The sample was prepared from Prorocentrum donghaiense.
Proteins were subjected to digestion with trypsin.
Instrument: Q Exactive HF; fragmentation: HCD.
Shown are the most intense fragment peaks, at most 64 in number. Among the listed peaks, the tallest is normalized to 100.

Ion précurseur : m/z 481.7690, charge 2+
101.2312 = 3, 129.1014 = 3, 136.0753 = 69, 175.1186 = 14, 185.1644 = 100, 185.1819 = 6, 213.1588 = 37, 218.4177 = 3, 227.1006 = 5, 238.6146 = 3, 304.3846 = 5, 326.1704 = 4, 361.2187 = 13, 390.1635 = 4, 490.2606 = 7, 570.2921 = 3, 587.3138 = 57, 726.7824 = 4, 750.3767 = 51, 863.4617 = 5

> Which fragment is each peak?
175.12,y1
361.22,y3
490.26,y4
587.31,y5
750.38,y6
863.46,y7
213.16,b2
570.29,y5-NH3
185.16,a2
227.10,int PE
326.17,int PEV
390.16,int YPE
136.08,imm. Y

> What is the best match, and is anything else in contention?
VIYPEVSR
Probability: 0.99

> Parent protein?
GYF domain-containing protein (PCOR1329_LOCUS21535, A0ABN9RP15, Prorocentrum cordatum), residues 40 to 47.

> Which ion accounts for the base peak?
The ion a2 accounts for m/z 185.1644: the first 2 residues (VI), charge 1+, minus CO.

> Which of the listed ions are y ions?
y1, y3, y4, y5, y6 and y7.